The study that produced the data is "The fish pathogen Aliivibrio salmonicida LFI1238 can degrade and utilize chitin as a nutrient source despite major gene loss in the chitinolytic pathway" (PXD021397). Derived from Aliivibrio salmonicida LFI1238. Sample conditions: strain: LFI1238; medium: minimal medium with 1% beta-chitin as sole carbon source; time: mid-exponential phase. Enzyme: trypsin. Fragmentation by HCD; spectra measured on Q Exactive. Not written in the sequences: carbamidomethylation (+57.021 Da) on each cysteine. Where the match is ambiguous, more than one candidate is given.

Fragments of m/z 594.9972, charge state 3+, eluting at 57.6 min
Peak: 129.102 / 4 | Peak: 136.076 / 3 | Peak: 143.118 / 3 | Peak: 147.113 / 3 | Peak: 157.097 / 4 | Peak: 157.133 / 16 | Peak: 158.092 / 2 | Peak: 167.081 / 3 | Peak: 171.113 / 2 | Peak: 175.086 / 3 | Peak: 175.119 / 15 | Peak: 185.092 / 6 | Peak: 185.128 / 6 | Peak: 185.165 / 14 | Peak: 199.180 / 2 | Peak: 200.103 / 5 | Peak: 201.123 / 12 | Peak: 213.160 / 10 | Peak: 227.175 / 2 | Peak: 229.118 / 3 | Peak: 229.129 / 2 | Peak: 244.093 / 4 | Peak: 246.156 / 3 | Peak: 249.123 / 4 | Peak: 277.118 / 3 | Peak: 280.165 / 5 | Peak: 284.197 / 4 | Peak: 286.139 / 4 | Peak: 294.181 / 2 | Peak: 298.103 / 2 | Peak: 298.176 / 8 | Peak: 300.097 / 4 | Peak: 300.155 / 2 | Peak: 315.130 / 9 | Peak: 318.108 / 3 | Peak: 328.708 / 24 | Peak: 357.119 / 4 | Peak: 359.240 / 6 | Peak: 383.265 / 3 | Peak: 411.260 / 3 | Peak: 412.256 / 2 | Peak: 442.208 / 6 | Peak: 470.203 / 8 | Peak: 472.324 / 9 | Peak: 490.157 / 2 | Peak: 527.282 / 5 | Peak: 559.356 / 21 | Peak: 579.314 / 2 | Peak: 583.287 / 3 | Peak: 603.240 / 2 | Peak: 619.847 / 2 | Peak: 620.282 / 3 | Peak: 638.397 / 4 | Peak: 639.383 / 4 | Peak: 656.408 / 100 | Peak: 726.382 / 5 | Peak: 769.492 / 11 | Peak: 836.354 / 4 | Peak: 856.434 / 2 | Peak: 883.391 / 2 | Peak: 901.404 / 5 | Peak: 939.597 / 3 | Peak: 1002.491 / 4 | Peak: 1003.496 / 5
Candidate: IVAQDW[Oxidation]DGIIPSLLAR
Estimated confidence: moderate, 75%
Could also be: none in contention
Peak labels:
- y6, 656.408
- y6²⁺, 328.708
- y5, 559.356
- int(LA-CO), 157.133
- y1, 175.119
- a2, 185.165
- int(SL), 201.123
- y7, 769.492
- b2, 213.160
- y4, 472.324
- int(AQD), 315.130
- int(IPS), 298.176
- int(PS), 185.092
- int(LA), 185.128
- y3, 359.240
- b8, 901.404
- int(AQ), 200.103
- int(IPS-H2O), 280.165
- b5, 527.282
- int(PS-CO), 157.097
- y6-NH3, 639.383
- y6-H2O, 638.397
- int(DGI), 286.139
- int(QD), 244.093
- b3, 284.197
- int(VA-CO), 143.118
- int(PS-H2O), 167.081
- int(DW[Oxidation]), 318.108
- int(IIPS), 411.260
- y2, 246.156
- y9, 939.597
- b8-H2O, 883.391
- y2-NH3, 229.129
- int(DW[Oxidation]DG), 490.157
- y1-NH3, 158.092
- int(VA), 171.113
- b4, 412.256
- int(II-CO), 199.180
- y11-H2O²⁺, 619.847
- int(II), 227.175